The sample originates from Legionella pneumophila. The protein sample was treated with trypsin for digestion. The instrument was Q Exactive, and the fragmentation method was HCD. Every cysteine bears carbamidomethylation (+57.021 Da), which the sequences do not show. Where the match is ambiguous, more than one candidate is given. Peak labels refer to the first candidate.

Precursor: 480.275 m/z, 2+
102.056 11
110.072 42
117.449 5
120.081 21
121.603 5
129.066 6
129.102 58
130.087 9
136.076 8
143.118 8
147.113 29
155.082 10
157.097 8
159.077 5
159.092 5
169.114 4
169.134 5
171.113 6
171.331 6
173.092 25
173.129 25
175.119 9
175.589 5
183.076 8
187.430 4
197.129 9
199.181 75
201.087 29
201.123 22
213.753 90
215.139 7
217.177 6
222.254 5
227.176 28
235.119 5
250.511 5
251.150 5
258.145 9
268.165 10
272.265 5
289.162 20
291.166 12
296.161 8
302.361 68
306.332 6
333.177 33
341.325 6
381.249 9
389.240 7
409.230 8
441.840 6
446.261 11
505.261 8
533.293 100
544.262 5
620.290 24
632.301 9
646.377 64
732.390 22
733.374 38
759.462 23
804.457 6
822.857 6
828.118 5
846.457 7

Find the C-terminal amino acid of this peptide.
Lysine (K)

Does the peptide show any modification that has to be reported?
The answer is no.

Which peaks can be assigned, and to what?
102.056	a1
129.102	y1-18
130.087	y1-17
147.113	y1
173.092	a2
183.076	b2-18
201.087	b2
258.145	y2-18
296.161	b3-18
333.177	y3
446.261	y4
533.293	y5
646.377	y6
759.462	y7

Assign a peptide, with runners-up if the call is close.
EAIISIGEK
Confidence: 99%